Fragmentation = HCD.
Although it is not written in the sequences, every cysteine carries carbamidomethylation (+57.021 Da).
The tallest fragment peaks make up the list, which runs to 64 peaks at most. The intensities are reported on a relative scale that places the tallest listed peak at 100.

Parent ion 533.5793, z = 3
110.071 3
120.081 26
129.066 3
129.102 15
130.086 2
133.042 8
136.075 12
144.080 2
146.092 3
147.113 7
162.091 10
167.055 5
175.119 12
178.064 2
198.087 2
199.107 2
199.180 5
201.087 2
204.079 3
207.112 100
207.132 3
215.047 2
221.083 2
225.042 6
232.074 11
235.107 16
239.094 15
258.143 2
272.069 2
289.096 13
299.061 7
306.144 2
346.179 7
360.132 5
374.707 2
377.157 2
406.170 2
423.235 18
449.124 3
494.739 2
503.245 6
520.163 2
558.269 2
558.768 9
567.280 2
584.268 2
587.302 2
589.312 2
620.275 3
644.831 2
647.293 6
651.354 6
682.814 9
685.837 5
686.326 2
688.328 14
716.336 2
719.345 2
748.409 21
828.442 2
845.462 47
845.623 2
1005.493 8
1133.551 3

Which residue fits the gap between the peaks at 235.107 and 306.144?
The spacing of 71.037 matches alanine (A), whose residue mass is 71.037.

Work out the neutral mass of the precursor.
The expression (m/z − 1.00728) × 3 evaluates to 1597.716 Da.

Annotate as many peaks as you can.
y1 at 175.119 | y5 at 651.354 | y6 at 748.409 | y6(2+) at 374.707 | y7 at 845.462 | y7(2+) at 423.235 | y8 at 1005.493 | y8(2+) at 503.245 | y9 at 1133.551 | y9(2+) at 567.280 | y10(2+) at 647.293 | y11(2+) at 682.814 | b2 at 235.107 | b3 at 306.144 | y7-NH3 at 828.442 | y8-NH3(2+) at 494.739 | y9-NH3(2+) at 558.768 | a2 at 207.112 | int. AC-CO at 204.079 | int. AC at 232.074 | int. CQ at 289.096 | int. ACQ at 360.132 | int. CQC at 449.124 | int. ACQC at 520.163 | immonium F at 120.081 | immonium C(cam) at 133.042 | immonium Y at 136.075

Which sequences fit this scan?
{"SFACQCPPGYQKR": "99%"}

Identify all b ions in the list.
b2 and b3.